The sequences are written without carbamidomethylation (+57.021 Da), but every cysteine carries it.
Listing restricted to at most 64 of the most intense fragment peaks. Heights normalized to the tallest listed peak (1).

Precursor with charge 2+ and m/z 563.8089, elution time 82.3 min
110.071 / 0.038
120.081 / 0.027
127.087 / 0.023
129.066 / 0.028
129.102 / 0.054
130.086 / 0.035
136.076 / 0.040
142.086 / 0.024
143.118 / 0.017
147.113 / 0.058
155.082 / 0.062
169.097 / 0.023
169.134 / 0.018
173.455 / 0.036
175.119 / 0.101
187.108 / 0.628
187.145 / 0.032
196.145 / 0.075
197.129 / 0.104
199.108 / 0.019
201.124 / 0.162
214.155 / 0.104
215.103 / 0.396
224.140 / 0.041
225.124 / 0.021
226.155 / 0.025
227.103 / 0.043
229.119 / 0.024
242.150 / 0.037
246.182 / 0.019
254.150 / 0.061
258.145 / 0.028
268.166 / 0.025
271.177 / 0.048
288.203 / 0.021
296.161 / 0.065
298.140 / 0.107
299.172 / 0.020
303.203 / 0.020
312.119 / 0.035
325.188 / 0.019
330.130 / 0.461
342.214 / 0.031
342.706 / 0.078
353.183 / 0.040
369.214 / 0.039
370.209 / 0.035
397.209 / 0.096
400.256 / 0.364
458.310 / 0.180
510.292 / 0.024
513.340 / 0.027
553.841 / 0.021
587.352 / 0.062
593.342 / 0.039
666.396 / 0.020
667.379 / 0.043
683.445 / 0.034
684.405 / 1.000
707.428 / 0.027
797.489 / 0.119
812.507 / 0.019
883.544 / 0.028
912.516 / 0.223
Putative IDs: {"DVDIPEAVIR": "near certain"}
PTMs: none | Cleavages seen: 7 of 9 | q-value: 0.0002 | Source protein: Anthranilate synthase component 1 (pabB, D5RFM2) | Position in protein: 122-131 | Species: Fusobacterium nucleatum
Peaks accounted for: y1 at 175.119 | y2 at 288.203 | y4 at 458.310 | y5 at 587.352 | y6 at 684.405 | y6++ at 342.706 | y7 at 797.489 | y8 at 912.516 | b2 at 215.103 | b3 at 330.130 | y2-NH3 at 271.177 | y6-H2O at 666.396 | y6-NH3 at 667.379 | b3-H2O at 312.119 | a2 at 187.108 | internal PE-CO at 199.108 | internal DI-CO at 201.124 | internal PE at 227.103 | internal DI at 229.119 | internal PEA at 298.140 | internal PEAV at 397.209 | internal PEAVI at 510.292

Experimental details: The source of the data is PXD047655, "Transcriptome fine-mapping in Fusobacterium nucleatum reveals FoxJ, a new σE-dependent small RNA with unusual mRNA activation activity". Derived from Fusobacterium nucleatum subsp. nucleatum ATCC 23726. The sample: strain: ATCC 23726; material: cells; genome: NZ_CP028109.1. The protease used was trypsin. Instrument used: Orbitrap Fusion. Fragmentation used: HCD.